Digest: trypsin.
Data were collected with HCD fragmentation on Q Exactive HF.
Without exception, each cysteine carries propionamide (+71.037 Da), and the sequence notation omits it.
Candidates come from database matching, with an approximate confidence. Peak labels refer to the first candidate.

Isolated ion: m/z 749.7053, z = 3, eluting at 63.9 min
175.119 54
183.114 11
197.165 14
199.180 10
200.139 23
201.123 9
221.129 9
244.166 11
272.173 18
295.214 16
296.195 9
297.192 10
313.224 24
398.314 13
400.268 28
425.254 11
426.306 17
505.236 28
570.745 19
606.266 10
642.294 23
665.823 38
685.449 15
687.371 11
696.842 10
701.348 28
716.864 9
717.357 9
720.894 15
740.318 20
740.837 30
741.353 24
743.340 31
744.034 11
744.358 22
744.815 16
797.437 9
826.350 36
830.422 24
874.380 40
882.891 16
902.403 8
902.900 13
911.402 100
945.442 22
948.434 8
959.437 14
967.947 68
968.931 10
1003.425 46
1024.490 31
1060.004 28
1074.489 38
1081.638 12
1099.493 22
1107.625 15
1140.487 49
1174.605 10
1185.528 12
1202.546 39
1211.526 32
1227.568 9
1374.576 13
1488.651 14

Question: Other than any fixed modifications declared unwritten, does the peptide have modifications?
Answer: No, none.

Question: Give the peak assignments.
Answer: 175.119 -> y1+ | 505.236 -> y5+ | 642.294 -> y6+ | 743.340 -> y7+ | 874.380 -> y8+ | 1003.425 -> y9+ | 1140.487 -> y10+ | 570.745 -> y10++ | 1211.526 -> y11+ | 606.266 -> y11++ | 1374.576 -> y12+ | 744.815 -> y13++ | 826.350 -> y14++ | 882.891 -> y15++ | 911.402 -> y16++ | 967.947 -> y17++ | 1024.490 -> y18++ | 1060.004 -> y19++ | 200.139 -> b2+ | 313.224 -> b3+ | 426.306 -> b4+ | 1107.625 -> b10+ | 687.371 -> b12++ | 902.403 -> y16-H2O++ | 902.900 -> y16-NH3++ | 959.437 -> y17-NH3++ | 183.114 -> b2-NH3+ | 295.214 -> b3-H2O+ | 296.195 -> b3-NH3+ | 398.314 -> a4+ | 744.034 -> precursor-NH3+++

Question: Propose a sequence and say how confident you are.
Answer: KAIIGLYNYAHEMTHGASDR, very high, 99%

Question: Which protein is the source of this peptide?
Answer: Nck-associated protein 1 (NCKAP1, Q9Y2A7), residues 154 to 173.

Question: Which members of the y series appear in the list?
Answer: y1, y5, y6, y7, y8, y9, y10, y11, y12, y13, y14, y15, y16, y17, y18 and y19.

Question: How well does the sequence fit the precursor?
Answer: The m/z should be 749.7040 in theory, so the error is +1.7 ppm.